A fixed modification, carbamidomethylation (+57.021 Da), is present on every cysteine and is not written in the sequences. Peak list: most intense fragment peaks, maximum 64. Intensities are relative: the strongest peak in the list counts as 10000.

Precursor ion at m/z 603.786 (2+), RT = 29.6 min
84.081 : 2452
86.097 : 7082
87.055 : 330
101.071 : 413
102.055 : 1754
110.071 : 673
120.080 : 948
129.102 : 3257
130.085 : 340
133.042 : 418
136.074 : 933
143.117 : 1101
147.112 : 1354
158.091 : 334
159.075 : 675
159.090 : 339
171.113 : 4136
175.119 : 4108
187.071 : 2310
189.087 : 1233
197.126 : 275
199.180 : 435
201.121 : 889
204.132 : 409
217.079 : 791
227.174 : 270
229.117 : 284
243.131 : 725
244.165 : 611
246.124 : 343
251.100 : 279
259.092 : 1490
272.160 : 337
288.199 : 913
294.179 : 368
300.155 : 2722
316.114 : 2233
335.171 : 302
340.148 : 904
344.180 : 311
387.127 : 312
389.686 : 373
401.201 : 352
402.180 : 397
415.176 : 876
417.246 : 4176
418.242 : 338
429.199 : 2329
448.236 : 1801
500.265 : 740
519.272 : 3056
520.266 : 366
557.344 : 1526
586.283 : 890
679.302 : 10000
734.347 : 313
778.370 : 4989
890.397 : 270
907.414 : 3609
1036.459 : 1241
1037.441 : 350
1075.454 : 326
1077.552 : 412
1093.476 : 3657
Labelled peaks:
- imm L/I, 86.097
- imm E, 102.055
- imm C(cam), 133.042
- a2, 143.117
- y1-17, 158.091
- int. GE-28, 159.075
- b2, 171.113
- y1, 175.119
- int. GE, 187.071
- int. EV, 229.117
- int. EE, 259.092
- a3, 272.160
- y2, 288.199
- b3, 300.155
- int. GEE, 316.114
- y6^2, 389.686
- a4, 401.201
- b4, 429.199
- y3, 448.236
- y4, 519.272
- y5, 679.302
- y6, 778.370
- y7, 907.414
- y8, 1036.459
- y9, 1093.476
Top hit: LGEEVCACLR (99%)
Modified residues: only the fixed ones | Molecular formula: C48H83N15O17S2 | Intensity explained: 67% | Bond coverage: 9 of 9

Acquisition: Sample: Psylliodes chrysocephalus. The sample: material: whole body, adult females (pool of 4). The protein sample was treated with trypsin for digestion. Instrument: Q Exactive (fragmentation by HCD).